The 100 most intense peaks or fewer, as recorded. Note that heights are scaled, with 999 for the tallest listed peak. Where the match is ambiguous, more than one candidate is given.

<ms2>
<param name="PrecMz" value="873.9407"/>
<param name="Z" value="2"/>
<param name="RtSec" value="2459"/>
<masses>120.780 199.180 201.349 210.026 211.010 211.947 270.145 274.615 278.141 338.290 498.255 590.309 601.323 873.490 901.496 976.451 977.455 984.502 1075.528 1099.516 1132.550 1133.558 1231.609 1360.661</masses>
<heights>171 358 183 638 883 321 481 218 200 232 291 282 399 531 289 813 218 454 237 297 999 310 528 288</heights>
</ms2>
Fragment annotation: 590.309 = y6, 976.451 = y10, 1075.528 = y11, 1132.550 = y12, 1231.609 = y13, 1360.661 = y14, 270.145 = b3-H2O, 498.255 = b5-H2O, 977.455 = y10 13C, 1133.558 = y12 13C
Top hit: VSTVEVGVGDVDGTTSPK, high
PTMs: none | Calculated monoisotopic mass: 1745.8683 Da | Precursor error: -0.8 ppm | Intensity explained: 46% | Bond coverage: 6 of 17 | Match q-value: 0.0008 | Residues the ladder does not order: V1-V4, G9-D12, G13-K18

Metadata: Protease used: trypsin. The mass spectrometer used was Q Exactive, with HCD as the fragmentation method.